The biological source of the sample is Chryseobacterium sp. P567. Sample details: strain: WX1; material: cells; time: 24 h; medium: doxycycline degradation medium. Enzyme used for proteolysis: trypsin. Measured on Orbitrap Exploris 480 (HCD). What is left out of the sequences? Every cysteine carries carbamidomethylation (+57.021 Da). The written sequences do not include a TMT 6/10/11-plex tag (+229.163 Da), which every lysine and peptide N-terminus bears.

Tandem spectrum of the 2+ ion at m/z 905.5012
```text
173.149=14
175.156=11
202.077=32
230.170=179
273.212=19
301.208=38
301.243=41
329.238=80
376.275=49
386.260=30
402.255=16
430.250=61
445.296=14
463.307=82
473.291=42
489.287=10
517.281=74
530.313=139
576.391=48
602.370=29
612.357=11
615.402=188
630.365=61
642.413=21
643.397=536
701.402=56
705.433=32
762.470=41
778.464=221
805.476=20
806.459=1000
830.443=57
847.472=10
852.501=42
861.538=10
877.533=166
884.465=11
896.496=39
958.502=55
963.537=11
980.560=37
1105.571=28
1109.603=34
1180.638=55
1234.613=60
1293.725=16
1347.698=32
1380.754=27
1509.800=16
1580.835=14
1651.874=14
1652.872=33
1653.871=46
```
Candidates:
#1 AESIAEQFEISK	0.99
Modified residues: only the fixed ones; Molecular formula: C75[13C]8H134N16[15N]2O26; Monoisotopic mass: 1808.9926 Da; Precursor error: -2.6 ppm; Matched intensity: 32%; Bonds covered: 11 of 11; Observed mass: 1808.988 Da; Residues whose order the peaks leave open: none
Explained peaks: 230.170: whole tag | 273.212: a1 | 301.208: b1 | 376.275: y1 | 402.255: a2 | 430.250: b2 | 445.296: y2-H2O | 463.307: y2 | 489.287: a3 | 517.281: b3 | 576.391: y3 | 602.370: a4 | 612.357: b4-H2O | 630.365: b4 | 701.402: b5 | 705.433: y4 | 830.443: b6 | 852.501: y5 | 896.496: p-H2O++ | 958.502: b7 | 963.537: y6-NH3 | 980.560: y6 | 1105.571: b8 | 1109.603: y7 | 1180.638: y8 | 1234.613: b9 | 1293.725: y9 | 1347.698: b10 | 1380.754: y10 | 1509.800: y11